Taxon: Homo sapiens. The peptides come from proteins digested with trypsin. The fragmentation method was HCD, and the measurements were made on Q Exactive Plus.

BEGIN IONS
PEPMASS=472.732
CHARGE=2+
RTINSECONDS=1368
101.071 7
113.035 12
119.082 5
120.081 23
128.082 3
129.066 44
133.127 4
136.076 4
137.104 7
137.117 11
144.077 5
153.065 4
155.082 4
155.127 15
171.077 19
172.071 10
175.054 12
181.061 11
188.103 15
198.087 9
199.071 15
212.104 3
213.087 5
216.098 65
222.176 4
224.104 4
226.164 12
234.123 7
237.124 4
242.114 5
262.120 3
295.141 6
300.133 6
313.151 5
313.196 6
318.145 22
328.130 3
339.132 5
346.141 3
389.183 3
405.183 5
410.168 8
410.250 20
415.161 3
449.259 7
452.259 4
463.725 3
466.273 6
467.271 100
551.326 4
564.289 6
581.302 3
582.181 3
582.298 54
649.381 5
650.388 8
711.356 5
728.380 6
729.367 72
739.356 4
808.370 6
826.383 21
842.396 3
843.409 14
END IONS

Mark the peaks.
155.127 = y1, 226.164 = y2, 313.196 = y3, 410.250 = y4, 467.271 = y5, 582.298 = y6, 729.367 = y7, 843.409 = y8, 216.098 = b2, 137.117 = y1-H2O, 449.259 = y5-H2O, 564.289 = y6-H2O, 711.356 = y7-H2O, 826.383 = y8-NH3, 198.087 = b2-H2O, 199.071 = b2-NH3, 346.141 = b3-NH3, 188.103 = a2, 463.725 = precursor-H2O++, 155.082 = internal GP, 224.104 = internal GPS-H2O, 234.123 = internal NF-CO, 242.114 = internal GPS, 262.120 = internal NF, 313.151 = internal GPSA, 120.081 = immonium F

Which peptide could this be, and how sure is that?
TNFDGPSAK[Label:13C(6)15N(2)] [firm]

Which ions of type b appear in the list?
b2.

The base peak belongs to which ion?
That peak, m/z 467.271, is y5: the last 5 residues (GPSAK), charge 1+.

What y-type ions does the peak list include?
y1, y2, y3, y4, y5, y6, y7 and y8.

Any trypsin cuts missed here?
Zero missed sites.